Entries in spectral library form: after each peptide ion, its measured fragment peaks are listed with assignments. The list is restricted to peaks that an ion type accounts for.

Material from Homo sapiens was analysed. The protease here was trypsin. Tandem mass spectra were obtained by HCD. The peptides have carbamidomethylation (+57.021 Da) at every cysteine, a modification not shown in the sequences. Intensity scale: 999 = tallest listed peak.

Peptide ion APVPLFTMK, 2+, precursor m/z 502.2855
120.081 64 immonium F
129.102 61 y1-H2O
130.086 24 y1-NH3
141.102 236 a2
147.113 45 y1
169.097 496 b2
169.133 190 internal PV-CO
183.149 46 internal PL-CO
197.128 114 internal PV
211.144 67 internal PL
233.164 22 internal LF-CO
240.170 28 a3
249.123 14 internal FT
261.159 14 internal LF
268.165 89 b3
278.152 32 y2
358.211 53 internal PLF
368.706 150 y6++
379.200 81 y3
459.260 75 internal PLFT
466.765 26 y8++
508.257 16 y4-H2O
526.269 106 y4
590.299 43 internal PLFTM
639.353 48 y5
718.395 41 y6-H2O
736.405 999 y6
835.473 172 y7
932.525 40 y8
Conf.: near certain, 99%